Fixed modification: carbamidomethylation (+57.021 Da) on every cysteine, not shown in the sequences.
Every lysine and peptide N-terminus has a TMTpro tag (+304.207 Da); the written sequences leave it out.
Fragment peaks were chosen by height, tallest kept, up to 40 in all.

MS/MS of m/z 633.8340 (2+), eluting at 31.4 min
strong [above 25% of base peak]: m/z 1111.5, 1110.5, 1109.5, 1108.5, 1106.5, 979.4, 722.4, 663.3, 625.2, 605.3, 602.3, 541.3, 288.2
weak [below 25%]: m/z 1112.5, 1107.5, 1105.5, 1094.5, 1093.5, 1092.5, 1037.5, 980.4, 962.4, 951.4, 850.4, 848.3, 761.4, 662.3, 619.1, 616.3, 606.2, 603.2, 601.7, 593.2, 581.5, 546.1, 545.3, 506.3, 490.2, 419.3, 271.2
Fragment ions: 288.2 -> y2 +LR; 545.3 -> y4 +QE; 761.4 -> y6 +SE; 848.3 -> y7 +S; 419.3 -> b1 +N; 506.3 -> b2 +S; 593.2 -> b3 +S; 722.4 -> b4 +E; 850.4 -> b5 +Q; 979.4 -> b6 +E; 1092.5 -> b7 +L; 271.2 -> y2-NH3; 962.4 -> b6-NH3; 951.4 -> a6; 625.2 -> precursor-H2O++; 546.1 -> y4 M+1; 980.4 -> b6 M+1; 1093.5 -> b7 M+1
Interpretation: NSSEQELR
Assignment confidence: 99%
Runners-up: none
Modified residues: only the fixed ones
Elemental formula: C45[13C]7H88N14[15N]2O20
Calculated mass: 1265.6536 Da
Share of listed intensity explained: 34%
Backbone bonds with an ion: 7 of 7
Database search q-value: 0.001
From protein: Endophilin-B1 (SH3GLB1, Q9Y371)
Residues: 189-196
Organism: Homo sapiens

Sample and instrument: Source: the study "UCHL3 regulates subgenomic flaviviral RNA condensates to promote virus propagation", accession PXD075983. Source species: Homo sapiens. Recorded for this sample: strain: HEK293; material: streptavidin pulldown of cell lysate; extract: biotinylated proteins (BASU proximity labelling, streptavidin enrichment); mixed conditions: ZIKV sfRNA-BoxB or control RNA motif, Zika virus or mock infection. The protease used was trypsin. Instrument and fragmentation method: Q Exactive HF, CID. Low-resolution MS/MS; allow 0.5 m/z on fragment masses.